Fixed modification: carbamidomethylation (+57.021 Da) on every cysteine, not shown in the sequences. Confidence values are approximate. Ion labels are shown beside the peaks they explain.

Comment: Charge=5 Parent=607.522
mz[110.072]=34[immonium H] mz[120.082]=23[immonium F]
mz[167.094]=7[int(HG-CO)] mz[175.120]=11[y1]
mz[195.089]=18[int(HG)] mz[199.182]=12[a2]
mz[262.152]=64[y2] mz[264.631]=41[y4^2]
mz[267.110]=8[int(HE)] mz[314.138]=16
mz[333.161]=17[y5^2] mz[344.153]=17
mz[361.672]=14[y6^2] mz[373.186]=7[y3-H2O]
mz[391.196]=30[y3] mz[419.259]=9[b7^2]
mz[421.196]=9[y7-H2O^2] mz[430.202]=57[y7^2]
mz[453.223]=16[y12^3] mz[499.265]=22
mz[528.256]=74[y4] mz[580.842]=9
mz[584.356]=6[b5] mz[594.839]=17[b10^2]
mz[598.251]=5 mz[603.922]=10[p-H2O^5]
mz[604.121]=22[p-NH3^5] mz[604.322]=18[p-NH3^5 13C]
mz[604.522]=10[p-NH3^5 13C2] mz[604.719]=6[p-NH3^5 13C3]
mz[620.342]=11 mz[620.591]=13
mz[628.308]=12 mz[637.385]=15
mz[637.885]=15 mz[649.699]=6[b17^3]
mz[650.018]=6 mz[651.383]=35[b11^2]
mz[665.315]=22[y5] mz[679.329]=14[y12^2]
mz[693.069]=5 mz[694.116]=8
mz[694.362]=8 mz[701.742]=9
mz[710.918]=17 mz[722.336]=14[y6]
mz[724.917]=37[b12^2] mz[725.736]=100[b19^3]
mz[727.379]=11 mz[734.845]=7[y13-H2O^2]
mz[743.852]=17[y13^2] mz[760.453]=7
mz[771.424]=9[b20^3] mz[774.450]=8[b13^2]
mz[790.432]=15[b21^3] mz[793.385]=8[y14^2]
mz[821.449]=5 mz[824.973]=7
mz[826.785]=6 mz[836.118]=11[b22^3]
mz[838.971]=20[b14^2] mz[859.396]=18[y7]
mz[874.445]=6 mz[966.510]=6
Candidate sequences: {"LLSRNPRGFFLFVEGGRIDHGHHESR": 0.99}
PTMs: none; Molecular formula: C135H205N45O36; Observed mass: 3032.574 Da

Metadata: Species of origin: Homo sapiens. Digestion of the proteins employed trypsin. Fragmentation | HCD.